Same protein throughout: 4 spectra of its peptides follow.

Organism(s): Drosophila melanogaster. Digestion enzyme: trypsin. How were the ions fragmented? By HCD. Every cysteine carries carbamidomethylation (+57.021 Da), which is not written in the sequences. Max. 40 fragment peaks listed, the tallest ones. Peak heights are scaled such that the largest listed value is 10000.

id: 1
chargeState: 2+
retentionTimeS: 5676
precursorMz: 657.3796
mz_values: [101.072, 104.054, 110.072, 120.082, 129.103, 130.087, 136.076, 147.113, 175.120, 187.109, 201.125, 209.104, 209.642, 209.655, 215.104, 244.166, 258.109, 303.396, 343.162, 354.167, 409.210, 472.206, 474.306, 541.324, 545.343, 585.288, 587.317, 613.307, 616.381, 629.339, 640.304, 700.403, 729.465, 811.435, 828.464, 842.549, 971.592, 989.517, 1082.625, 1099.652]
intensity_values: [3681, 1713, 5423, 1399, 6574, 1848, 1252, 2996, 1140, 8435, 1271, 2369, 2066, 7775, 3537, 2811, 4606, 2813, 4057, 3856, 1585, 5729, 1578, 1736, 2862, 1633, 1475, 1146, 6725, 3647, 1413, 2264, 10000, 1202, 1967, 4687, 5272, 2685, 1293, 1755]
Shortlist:
1. DVQEIIAAAQKK: very high, 99%
Annotated peaks:
imm. Q	101.072
y1-H2O	129.103
y1-NH3	130.087
y1	147.113
a2	187.109
b2	215.104
int. QE	258.109
b3	343.162
b4	472.206
y4	474.306
y10-H2O^2	541.324
y5	545.343
b5	585.288
y6	616.381
y7	729.465
y8	842.549
y9	971.592
y10-NH3	1082.625
y10	1099.652

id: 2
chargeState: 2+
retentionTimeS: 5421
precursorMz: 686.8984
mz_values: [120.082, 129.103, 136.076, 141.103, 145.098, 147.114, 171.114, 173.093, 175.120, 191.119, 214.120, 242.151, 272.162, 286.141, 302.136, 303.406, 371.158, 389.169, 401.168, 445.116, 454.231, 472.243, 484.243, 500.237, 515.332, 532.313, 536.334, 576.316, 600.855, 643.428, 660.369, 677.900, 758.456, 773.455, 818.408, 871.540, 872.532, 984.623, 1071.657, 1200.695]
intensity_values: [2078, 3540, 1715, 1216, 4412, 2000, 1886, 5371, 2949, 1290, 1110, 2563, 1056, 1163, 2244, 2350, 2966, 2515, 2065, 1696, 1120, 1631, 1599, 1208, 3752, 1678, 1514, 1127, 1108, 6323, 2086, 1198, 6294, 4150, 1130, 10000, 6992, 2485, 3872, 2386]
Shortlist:
1. TAESILDKGGIIR: very high, 99%
Annotated peaks:
a2	145.098
b2	173.093
y1	175.120
b3	302.136
b4-H2O	371.158
b4	389.169
b5-H2O	484.243
y5	515.332
y10^2	536.334
y11^2	600.855
y6	643.428
y7	758.456
y8	871.540
y9	984.623
y10	1071.657
y11	1200.695
Looks chimeric with: LGDDVVIQANLSK, charge 2, m/z 686.38; its peaks: y1 147.114, b2 171.114, b3 286.141, b4 401.168, b5 500.237, y5 532.313, y6 660.369, y7 773.455

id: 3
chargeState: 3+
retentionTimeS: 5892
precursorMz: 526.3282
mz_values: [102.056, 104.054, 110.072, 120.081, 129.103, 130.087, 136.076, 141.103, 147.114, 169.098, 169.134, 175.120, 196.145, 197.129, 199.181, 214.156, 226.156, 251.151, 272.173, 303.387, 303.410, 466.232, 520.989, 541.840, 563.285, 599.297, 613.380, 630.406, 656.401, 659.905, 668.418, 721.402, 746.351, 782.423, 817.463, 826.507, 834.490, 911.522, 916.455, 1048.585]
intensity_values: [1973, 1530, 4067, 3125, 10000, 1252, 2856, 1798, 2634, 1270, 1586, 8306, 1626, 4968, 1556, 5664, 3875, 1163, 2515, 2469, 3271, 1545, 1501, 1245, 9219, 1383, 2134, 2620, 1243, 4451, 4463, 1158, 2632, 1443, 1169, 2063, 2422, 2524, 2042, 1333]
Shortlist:
1. QLPRPELISVIRR: very high, 99%
Annotated peaks:
imm. E	102.056
y1	175.120
a2	214.156
y9^2	541.840
y5-NH3	613.380
y5	630.406
y11-NH3^2	659.905
y11^2	668.418
b6	721.402
b7-NH3	817.463
b7	834.490
Looks chimeric with: KWSNTELGVPKDGF, charge 3, m/z 526.61; its peaks: y4 466.232, y5 563.285, b6 746.351, b8 916.455

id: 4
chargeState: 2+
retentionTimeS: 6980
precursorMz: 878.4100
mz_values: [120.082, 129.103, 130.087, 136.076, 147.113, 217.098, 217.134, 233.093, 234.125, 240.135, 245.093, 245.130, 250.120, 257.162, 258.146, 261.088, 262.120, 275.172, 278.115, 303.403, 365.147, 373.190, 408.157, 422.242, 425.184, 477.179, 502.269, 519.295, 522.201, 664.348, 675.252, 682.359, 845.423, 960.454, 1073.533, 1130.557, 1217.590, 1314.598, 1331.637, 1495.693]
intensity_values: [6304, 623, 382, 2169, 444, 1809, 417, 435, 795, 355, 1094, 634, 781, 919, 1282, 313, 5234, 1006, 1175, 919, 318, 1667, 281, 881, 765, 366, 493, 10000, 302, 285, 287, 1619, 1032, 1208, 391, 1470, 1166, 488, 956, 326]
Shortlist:
1. FNYNSGLDYYPFQK: very high, 99%
Annotated peaks:
imm. F	120.082
y1-H2O	129.103
y1-NH3	130.087
imm. Y	136.076
y1	147.113
int. PF-CO	217.134
a2	234.125
b2-NH3	245.093
int. PF	245.130
int. NY-CO	250.120
y2-H2O	257.162
y2-NH3	258.146
b2	262.120
y2	275.172
int. NY	278.115
int. YNS	365.147
int. PFQ	373.190
b3-NH3	408.157
y3	422.242
b3	425.184
y4-NH3	502.269
y4	519.295
b4-NH3	522.201
y5	682.359
y6	845.423
y7	960.454
y8	1073.533
y9	1130.557
y10	1217.590
y11-NH3	1314.598
y11	1331.637

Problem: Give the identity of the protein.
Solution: Small ribosomal subunit protein bS6m (mRpS6, Q9VZD5).

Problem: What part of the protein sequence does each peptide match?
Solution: QLPRPELISVIRR (12-24), TAESILDKGGIIR (25-37), DVQEIIAAAQKK (118-129), FNYNSGLDYYPFQK (134-147).

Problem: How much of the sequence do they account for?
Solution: Covered: 52 of 147 residues = 35%.